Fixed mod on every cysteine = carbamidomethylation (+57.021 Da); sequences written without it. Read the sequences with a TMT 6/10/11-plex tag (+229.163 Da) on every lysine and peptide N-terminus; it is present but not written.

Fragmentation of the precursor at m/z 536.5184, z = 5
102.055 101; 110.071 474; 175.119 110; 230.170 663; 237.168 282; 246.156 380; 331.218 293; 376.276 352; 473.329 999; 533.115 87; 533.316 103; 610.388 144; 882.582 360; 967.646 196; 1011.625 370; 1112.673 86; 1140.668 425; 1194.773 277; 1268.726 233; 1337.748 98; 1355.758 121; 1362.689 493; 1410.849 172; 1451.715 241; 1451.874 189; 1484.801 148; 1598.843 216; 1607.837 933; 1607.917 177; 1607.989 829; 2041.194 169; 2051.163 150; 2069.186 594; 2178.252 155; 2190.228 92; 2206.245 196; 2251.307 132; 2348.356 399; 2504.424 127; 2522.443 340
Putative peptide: TPPKEEQSENLKHPK, 0.99
Modifications: only the fixed ones | Monoisotopic mass: 2677.5574 Da | Precursor mass error: -0.7 ppm | From protein: Protein odr-4 homolog (ODR4, Q5SWX8) | Species: Homo sapiens | Measured neutral mass: 2677.556 Da | Order not fixed by the main ion series: P3-K4
Annotation: y2 at 473.33, cleaved tag at 230.17, b12 at 2069.19, immonium H at 110.07, b6 at 1140.67, y14 at 2348.36, b5 at 1011.63, b4 at 882.58, y1 at 376.28, b1 at 331.22, y2^2+ at 237.17, y6 at 1194.77, b7 at 1268.73, b10 at 1598.84, b13 at 2206.25, y4 at 967.65, y8 at 1410.85, a12 at 2041.19, a13 at 2178.25, b12-H2O at 2051.16, b9 at 1484.80, y3 at 610.39, y13 at 2251.31, b8 at 1355.76, p-NH3^5+ 13C at 533.32, immonium E at 102.06, b8-H2O at 1337.75, p-NH3^5+ at 533.12, a6 at 1112.67

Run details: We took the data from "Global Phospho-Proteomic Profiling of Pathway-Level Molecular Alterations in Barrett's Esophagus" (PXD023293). The sample derives from Homo sapiens. Experimental condition: material: esophageal biopsy; multiplexed: Barrett's esophagus, paired adjacent normal and non-Barrett's control biopsies. The peptides result from digestion with trypsin. Instrument for these spectra: Q Exactive HF-X. Fragment peaks have been charge-reduced to 1+ wherever their charge could be determined.